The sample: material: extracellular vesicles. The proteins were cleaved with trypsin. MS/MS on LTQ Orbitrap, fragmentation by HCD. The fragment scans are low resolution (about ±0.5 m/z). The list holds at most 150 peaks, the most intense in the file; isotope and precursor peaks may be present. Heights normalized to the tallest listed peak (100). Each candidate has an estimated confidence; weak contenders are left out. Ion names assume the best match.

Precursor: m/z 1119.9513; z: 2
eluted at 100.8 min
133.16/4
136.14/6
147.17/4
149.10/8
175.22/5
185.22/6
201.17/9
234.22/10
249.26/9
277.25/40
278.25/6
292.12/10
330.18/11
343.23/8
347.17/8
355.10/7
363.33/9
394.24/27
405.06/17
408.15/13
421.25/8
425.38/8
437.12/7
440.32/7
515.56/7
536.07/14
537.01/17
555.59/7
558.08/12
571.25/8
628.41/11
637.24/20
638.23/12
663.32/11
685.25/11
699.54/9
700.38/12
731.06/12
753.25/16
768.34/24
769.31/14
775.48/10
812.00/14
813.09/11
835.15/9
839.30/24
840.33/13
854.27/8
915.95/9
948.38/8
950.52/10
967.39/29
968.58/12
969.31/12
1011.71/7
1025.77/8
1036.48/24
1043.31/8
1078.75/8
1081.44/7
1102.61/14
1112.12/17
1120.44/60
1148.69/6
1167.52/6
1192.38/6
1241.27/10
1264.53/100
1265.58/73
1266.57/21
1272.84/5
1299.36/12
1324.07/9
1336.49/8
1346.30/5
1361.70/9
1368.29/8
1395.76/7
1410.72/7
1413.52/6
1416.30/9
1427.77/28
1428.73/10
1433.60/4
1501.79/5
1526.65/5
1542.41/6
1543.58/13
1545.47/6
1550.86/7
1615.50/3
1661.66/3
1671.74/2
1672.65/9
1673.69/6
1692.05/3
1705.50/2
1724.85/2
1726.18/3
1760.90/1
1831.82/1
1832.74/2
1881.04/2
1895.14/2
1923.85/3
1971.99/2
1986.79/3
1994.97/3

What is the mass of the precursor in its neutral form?
2237.888 Da, which is the difference m/z − 1.00728 multiplied by 2.

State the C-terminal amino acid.
It is lysine (K).

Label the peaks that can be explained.
147.17: y1, 234.22: y2, 394.24: y3, 637.24: y5, 768.34: y6, 839.30: y7, 967.39: y8, 1167.52: y10, 1264.53: y11, 1427.77: y12, 1671.74: y14, 1831.82: y15, 277.25: b2, 408.15: b3, 1410.72: y12-NH3, 136.14: imm. Y, 769.31: y6 isotope, 840.33: y7 isotope, 968.58: y8 isotope, 1265.58: y11 isotope, 1428.73: y12 isotope

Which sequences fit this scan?
FEMC(cam)EDYPSIQAMGWC(cam)SK, 99%

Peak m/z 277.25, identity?
m/z 277.25 is identified as b2, representing the first 2 residues (FE), charge 1+.